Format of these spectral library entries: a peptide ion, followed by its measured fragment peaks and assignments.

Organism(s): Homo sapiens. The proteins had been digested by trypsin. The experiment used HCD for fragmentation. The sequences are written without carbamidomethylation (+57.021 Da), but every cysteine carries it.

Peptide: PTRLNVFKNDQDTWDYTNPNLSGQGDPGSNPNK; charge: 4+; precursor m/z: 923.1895
261.16: 28 "y2", 310.14: 42, 325.19: 64 "internal PNL", 356.16: 45 "internal PGSN", 357.18: 99 "y7 2+"
358.21: 213 "y3", 367.20: 31, 412.22: 32 "internal PNLS", 472.25: 61 "y4", 478.25: 45
573.27: 38, 582.34: 32 "b5", 593.32: 44 "b10 2+", 597.30: 30 "internal PNLSGQ", 616.30: 51 "y6"
653.41: 58 "a6", 672.34: 146, 681.41: 110 "b6", 695.34: 36 "y7-H2O", 696.35: 49
697.34: 34, 713.36: 999 "y7", 733.34: 28, 738.84: 28, 741.35: 130 "y15 2+"
747.35: 58, 769.35: 106, 801.70: 40, 828.37: 41, 828.50: 96
829.39: 31, 829.48: 34, 839.40: 40, 845.07: 74 "b21 3+", 849.41: 27 "b14-H2O 2+"
858.43: 47 "b14 2+", 868.41: 40, 869.09: 32, 885.41: 354 "y9", 890.43: 97
907.43: 31 "b15-NH3 2+", 915.94: 186 "b15 2+", 919.18: 27, 919.44: 41, 920.19: 27
936.46: 42, 956.58: 56 "b8", 966.48: 33, 971.48: 39, 983.49: 27
995.49: 49, 996.44: 39 "y10-NH3", 997.47: 108 "b16 2+", 1004.50: 154, 1013.47: 69 "y10"
1023.48: 79, 1032.86: 78, 1038.99: 66 "b17-H2O 2+", 1039.50: 140 "b17-NH3 2+", 1042.20: 117
1048.00: 106 "b17 2+", 1053.46: 32 "y11-NH3", 1070.49: 328 "y11", 1083.01: 29, 1088.00: 29
1094.51: 36, 1096.01: 72 "b18-H2O 2+", 1096.51: 149 "b18-NH3 2+", 1105.02: 426 "b18 2+", 1108.55: 33
1139.52: 31 "y12-H2O", 1140.50: 45 "y12-NH3", 1157.52: 431 "y12", 1170.58: 40, 1183.25: 42
1185.65: 75 "b10", 1186.63: 48, 1202.06: 27 "b20-NH3 2+", 1210.58: 122 "b20 2+", 1212.06: 60
1227.11: 26, 1267.11: 39 "b21 2+", 1267.61: 72 "b21 2+ M+1", 1270.60: 84 "y13", 1295.60: 29
1302.61: 34, 1316.64: 28, 1384.65: 30 "y14", 1428.74: 53 "b12", 1429.71: 46
1464.68: 28 "y15-NH3", 1475.67: 32, 1476.68: 37, 1481.18: 26, 1481.72: 48 "y15"
1482.70: 55, 1489.69: 43, 1493.69: 128, 1494.67: 59, 1831.87: 27
Probability correct: 99%

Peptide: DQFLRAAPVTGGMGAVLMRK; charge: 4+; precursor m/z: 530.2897
147.11: 93 "y1", 159.08: 65 "internal TG", 169.13: 386 "internal PV-CO", 173.06: 57, 173.13: 122 "internal VT-CO"
185.16: 60, 197.13: 176 "internal PV", 201.12: 70 "internal VT", 209.06: 51, 216.10: 214 "a2"
221.13: 112, 226.08: 69 "b2-H2O", 227.07: 196 "b2-NH3", 244.09: 375 "b2", 257.10: 52
270.11: 33, 271.14: 73, 274.12: 186, 298.18: 73 "internal PVT", 303.21: 33 "y2"
323.71: 62 "y5 2+", 328.70: 71, 330.68: 122 "b5 2+", 357.68: 55 "b6-NH3 2+", 358.26: 53
366.20: 126 "b6 2+", 379.20: 102, 387.73: 150 "y7 2+", 391.16: 48 "b3", 417.26: 71 "internal FLR"
419.24: 110, 434.25: 304 "y3", 439.58: 72 "y13 3+", 450.24: 100 "b8 2+", 453.26: 69 "y8 2+"
457.19: 76, 481.77: 95 "y9 2+", 484.28: 100, 485.78: 32, 488.30: 73 "internal FLRA"
497.80: 73, 505.32: 97, 510.28: 300 "y10 2+", 515.82: 51, 518.31: 64
528.29: 58, 541.31: 194, 541.82: 235, 547.34: 687 "y4", 552.30: 32
559.34: 326, 560.80: 684 "y11 2+", 574.34: 67, 577.00: 49, 582.69: 32
587.38: 57, 597.86: 178, 598.36: 190, 610.34: 155 "y12 2+", 621.40: 46
625.69: 128 "y18 3+", 628.36: 57, 636.88: 63, 637.39: 42, 646.41: 500 "y5"
648.03: 50, 648.38: 365, 649.86: 122 "y13-H2O 2+", 650.08: 145, 658.86: 441 "y13 2+"
660.35: 210 "b5", 670.37: 87, 672.40: 115, 689.36: 174, 703.39: 100 "a6"
714.37: 68, 717.45: 220 "y6", 721.91: 121, 722.42: 223, 727.46: 69
731.38: 333 "b6", 755.46: 145, 756.45: 72, 774.46: 999 "y7", 785.40: 78 "b7-NH3"
788.43: 458, 802.42: 789 "b7", 823.47: 52, 838.49: 30, 846.49: 71
856.50: 77, 905.50: 148 "y8", 948.46: 250, 962.53: 186 "y9", 970.55: 265 "a9"
992.51: 67, 998.54: 104 "b9", 1019.55: 391 "y10", 1120.60: 559 "y11", 1219.66: 47 "y12"
Probability correct: 99%

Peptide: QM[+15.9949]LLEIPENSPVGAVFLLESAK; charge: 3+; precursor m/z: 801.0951
147.11: 33 "y1", 169.13: 124 "internal PV-CO", 195.08: 28, 197.13: 93 "internal PV", 199.11: 28 "internal PE-CO"
202.08: 51 "internal NS", 218.15: 29 "y2", 227.10: 96 "internal PE", 243.13: 38 "internal LE", 254.15: 66 "internal PVG"
259.07: 74 "b2-NH3", 276.10: 74 "b2", 305.18: 123 "y3", 313.15: 31, 325.19: 61 "b3-CH4SO"
341.15: 287 "internal PEN", 344.16: 36, 356.22: 68 "internal LLE", 372.16: 190 "b3-NH3", 383.16: 28
389.19: 59 "b3", 392.16: 25, 400.18: 29, 410.17: 102, 411.16: 25
416.21: 26 "y4-H2O", 424.26: 54 "internal PVGAV", 428.18: 288 "internal PENS", 434.23: 159 "y4", 457.25: 69
480.21: 48, 484.26: 26 "b4-H2O", 485.24: 197 "b4-NH3", 502.27: 90 "b4", 503.26: 36
507.22: 27, 541.26: 62, 547.31: 141 "y5", 568.27: 40, 577.28: 224
586.29: 281, 603.31: 24, 607.27: 32, 613.30: 104 "b5-H2O", 614.29: 220 "b5-NH3"
615.28: 51, 615.86: 997 "y12 2+", 624.30: 82 "internal PENSPV", 631.31: 291 "b5", 650.37: 47 "y13-H2O 2+"
659.38: 166 "y13 2+", 660.39: 179 "y6", 664.29: 35, 670.30: 35, 675.34: 31
680.40: 78 "b6-CH4SO", 681.32: 36, 699.38: 22, 704.35: 24, 707.39: 46 "y14-H2O 2+"
716.40: 115 "y14 2+", 726.39: 213 "b6-H2O", 727.38: 162 "b6-NH3", 735.34: 36, 739.87: 25
744.40: 999 "b6", 748.37: 28, 752.36: 75, 783.40: 28, 789.09: 85
789.42: 145, 795.09: 95 "p-H2O 3+", 797.91: 28, 807.46: 439 "y7", 811.93: 22
820.44: 165 "y16-H2O 2+", 820.94: 239 "y16-NH3 2+", 829.44: 458 "y16 2+", 851.43: 60, 876.98: 45 "y17-H2O 2+"
877.48: 58 "y17-NH3 2+", 885.99: 55 "y17 2+", 906.53: 274 "y8", 926.54: 22, 941.50: 25 "y18-H2O 2+"
952.48: 29 "b8-H2O", 970.49: 90 "b8", 977.57: 204 "y9", 998.50: 35, 1034.59: 783 "y10"
1058.48: 34, 1066.53: 24 "b9-H2O", 1084.54: 69 "b9", 1133.66: 207 "y11", 1153.55: 97 "b10-H2O"
1154.55: 104 "b10-NH3", 1171.57: 214 "b10", 1230.71: 810 "y12", 1317.74: 87 "y13", 1431.79: 54 "y14"
Probability correct: 99%

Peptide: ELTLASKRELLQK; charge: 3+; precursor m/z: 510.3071
110.07: 69, 120.08: 101, 129.07: 90, 129.10: 537 "y1-H2O", 130.09: 200 "y1-NH3"
136.08: 80, 141.07: 63, 143.12: 36, 147.08: 21, 147.11: 330 "y1"
169.13: 48, 170.12: 21, 185.13: 40 "internal LA", 187.14: 450, 197.13: 516
207.11: 39, 215.14: 977 "a2", 225.12: 136 "b2-H2O", 239.15: 37, 240.13: 73
242.15: 35 "internal LQ", 243.13: 158 "b2", 250.12: 128, 257.16: 86 "y2-H2O", 258.14: 160 "y2-NH3"
270.15: 50, 275.17: 94 "y2", 280.16: 40, 298.18: 55, 308.16: 55
326.17: 261 "b3-H2O", 371.73: 49, 388.26: 37 "y3", 393.25: 155, 395.91: 26
396.25: 36, 411.26: 63, 417.73: 49, 421.25: 57, 423.93: 20
429.60: 154 "y11 3+", 439.26: 72 "b4-H2O", 457.22: 62, 457.79: 47 "y7 2+", 463.77: 21
492.80: 42 "y8-NH3 2+", 498.30: 104, 498.63: 153, 501.31: 244 "y8 2+", 504.30: 353 "p-H2O 3+"
504.64: 365 "p-NH3 3+", 527.82: 51 "y9-H2O 2+", 528.32: 120 "y9-NH3 2+", 531.31: 56, 536.83: 879 "y9 2+"
570.30: 127, 571.33: 47 "b10 2+", 579.84: 70, 584.36: 39 "y10-H2O 2+", 584.86: 92 "y10-NH3 2+"
593.37: 518 "y10 2+", 604.87: 37, 614.36: 38, 627.38: 47, 632.36: 81
634.89: 88 "y11-H2O 2+", 635.38: 111 "y11-NH3 2+", 641.34: 201, 643.89: 999 "y11 2+", 660.82: 20
682.90: 52 "b12-H2O 2+", 683.41: 30, 685.40: 67, 687.33: 139, 691.91: 54 "b12 2+"
700.43: 72 "y12 2+", 727.44: 57, 731.43: 66, 740.40: 21, 742.44: 150
770.49: 36, 786.40: 41, 786.49: 30 "y6", 798.48: 183, 799.48: 60
838.48: 19, 855.50: 92, 856.49: 53, 857.44: 20, 899.53: 58 "b8"
909.51: 42, 911.57: 66, 926.54: 144, 944.55: 51, 984.60: 57
1001.61: 69 "y8", 1012.61: 116, 1039.62: 38, 1072.64: 108 "y9", 1140.67: 68
Probability correct: 99%